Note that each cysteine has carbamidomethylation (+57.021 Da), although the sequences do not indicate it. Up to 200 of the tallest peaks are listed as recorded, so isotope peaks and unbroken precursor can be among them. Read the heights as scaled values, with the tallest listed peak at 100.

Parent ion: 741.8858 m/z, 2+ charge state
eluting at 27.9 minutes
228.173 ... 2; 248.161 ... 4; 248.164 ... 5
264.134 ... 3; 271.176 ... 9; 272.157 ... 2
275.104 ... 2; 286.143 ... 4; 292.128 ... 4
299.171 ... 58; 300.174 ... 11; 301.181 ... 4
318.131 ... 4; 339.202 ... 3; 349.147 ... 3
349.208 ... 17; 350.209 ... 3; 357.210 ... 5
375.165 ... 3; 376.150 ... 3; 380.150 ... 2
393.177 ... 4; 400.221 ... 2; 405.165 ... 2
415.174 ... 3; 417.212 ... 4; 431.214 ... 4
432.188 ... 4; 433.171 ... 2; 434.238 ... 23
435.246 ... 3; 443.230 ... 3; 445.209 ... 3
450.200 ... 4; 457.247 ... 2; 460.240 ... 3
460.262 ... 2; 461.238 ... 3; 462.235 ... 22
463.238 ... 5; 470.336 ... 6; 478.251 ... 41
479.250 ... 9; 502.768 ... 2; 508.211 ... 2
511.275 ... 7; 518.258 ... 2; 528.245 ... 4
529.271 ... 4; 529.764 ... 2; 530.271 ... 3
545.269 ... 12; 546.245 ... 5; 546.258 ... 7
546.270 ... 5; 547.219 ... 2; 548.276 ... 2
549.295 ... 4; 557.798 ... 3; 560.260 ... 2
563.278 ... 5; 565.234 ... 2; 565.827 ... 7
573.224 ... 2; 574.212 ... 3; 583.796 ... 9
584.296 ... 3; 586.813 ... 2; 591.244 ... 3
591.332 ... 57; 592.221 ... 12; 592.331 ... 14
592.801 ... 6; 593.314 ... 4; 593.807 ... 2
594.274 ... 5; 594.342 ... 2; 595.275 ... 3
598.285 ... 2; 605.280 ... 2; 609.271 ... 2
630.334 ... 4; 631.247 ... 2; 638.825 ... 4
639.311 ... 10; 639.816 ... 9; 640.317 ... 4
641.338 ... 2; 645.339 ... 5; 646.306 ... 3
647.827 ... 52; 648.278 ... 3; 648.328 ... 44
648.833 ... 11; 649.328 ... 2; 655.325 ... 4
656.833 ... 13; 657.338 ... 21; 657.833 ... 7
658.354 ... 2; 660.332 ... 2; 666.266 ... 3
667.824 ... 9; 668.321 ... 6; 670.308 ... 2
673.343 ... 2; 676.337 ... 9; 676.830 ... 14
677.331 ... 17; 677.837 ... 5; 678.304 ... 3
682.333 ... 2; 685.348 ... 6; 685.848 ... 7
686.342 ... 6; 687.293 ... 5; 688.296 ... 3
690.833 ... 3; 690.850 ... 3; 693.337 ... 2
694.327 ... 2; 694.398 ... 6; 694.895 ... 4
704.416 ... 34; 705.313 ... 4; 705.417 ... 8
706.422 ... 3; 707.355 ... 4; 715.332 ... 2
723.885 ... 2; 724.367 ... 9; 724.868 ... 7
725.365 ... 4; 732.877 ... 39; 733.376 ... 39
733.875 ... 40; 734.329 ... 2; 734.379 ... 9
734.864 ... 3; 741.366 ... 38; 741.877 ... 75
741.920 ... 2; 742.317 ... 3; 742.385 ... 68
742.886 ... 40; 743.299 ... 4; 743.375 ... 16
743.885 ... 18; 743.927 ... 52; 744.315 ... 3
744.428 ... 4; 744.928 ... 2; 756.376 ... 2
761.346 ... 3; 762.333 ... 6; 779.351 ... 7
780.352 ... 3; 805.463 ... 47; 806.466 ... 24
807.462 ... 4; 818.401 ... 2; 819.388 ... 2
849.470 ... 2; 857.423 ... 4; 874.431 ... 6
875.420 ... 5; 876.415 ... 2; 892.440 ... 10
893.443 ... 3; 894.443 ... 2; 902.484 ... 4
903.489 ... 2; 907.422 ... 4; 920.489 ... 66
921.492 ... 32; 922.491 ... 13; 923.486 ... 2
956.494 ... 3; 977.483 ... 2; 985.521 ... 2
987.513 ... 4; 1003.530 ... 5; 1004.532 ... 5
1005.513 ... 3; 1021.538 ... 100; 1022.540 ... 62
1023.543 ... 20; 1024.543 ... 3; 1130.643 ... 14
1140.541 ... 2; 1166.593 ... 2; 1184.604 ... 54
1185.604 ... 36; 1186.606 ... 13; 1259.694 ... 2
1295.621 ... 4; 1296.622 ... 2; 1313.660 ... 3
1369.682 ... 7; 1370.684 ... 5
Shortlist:
1. LGQYTDTIIETTK [0.99]
Monoisotopic mass: 1481.7613 Da
Error: -2.9 ppm
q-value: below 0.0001
Precursor neutral mass: 1481.757 Da
Residues the ladder does not order: T12-K13
Fragment matches: 248.161: y2, 349.208: y3, 478.251: y4, 591.332: y5, 704.416: y6, 805.463: y7, 920.489: y8, 1021.538: y9, 511.275: y9²⁺, 1184.604: y10, 592.801: y10²⁺, 656.833: y11²⁺, 1369.682: y12, 685.348: y12²⁺, 299.171: b3, 462.235: b4, 563.278: b5, 678.304: b6, 779.351: b7, 892.440: b8, 1005.513: b9, 460.240: y4-H2O, 902.484: y8-H2O, 1003.530: y9-H2O, 502.768: y9-NH3²⁺, 1166.593: y10-H2O, 583.796: y10-H2O²⁺, 1295.621: y11-NH3, 647.827: y11-H2O²⁺, 676.337: y12-H2O²⁺, 676.830: y12-NH3²⁺, 445.209: b4-NH3, 545.269: b5-H2O, 546.258: b5-NH3, 761.346: b7-H2O, 762.333: b7-NH3, 874.431: b8-H2O, 875.420: b8-NH3, 987.513: b9-H2O, 271.176: a3, 434.238: a4, 732.877: precursor-H2O²⁺, 264.134: internal QY-CO, 292.128: internal QY, 349.147: internal GQY, 375.165: internal QYT-H2O, 393.177: internal QYT, 431.214: internal TDTI, 450.200: internal GQYT, 300.174: b3 iso1, 301.181: b3 iso2, 350.209: y3 iso1, 463.238: b4 iso1, 479.250: y4 iso1, 546.270: b5-H2O iso1, 584.296: y10-H2O²⁺ iso1, 592.331: y5 iso1, 648.328: y11-H2O²⁺ iso1, 648.833: y11-H2O²⁺ iso2, 649.328: y11-H2O²⁺ iso3, 657.338: y11²⁺ iso1, 677.331: y12-NH3²⁺ iso1, 677.837: y12-NH3²⁺ iso2, 685.848: y12²⁺ iso1, 705.417: y6 iso1, 706.422: y6 iso2, 733.376: precursor-H2O²⁺ iso1, 733.875: precursor-H2O²⁺ iso2, 734.379: precursor-H2O²⁺ iso3, 780.352: b7 iso1, 806.466: y7 iso1, 807.462: y7 iso2, 876.415: b8-NH3 iso1, 893.443: b8 iso1, 894.443: b8 iso2, 903.489: y8-H2O iso1, 921.492: y8 iso1, 922.491: y8 iso2, 1004.532: y9-H2O iso1, 1022.540: y9 iso1, 1023.543: y9 iso2, 1024.543: y9 iso3, 1185.604: y10 iso1, 1186.606: y10 iso2, 1296.622: y11-NH3 iso1, 1370.684: y12 iso1

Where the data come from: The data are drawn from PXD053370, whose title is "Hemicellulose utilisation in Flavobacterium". The sample comes from Flavobacterium sp. F52. Experimental condition: strain: DSM2064 (UW101); material: whole cells; medium: minimal A medium with xyloglucan. Protease used: trypsin. Instrument used: Orbitrap Fusion.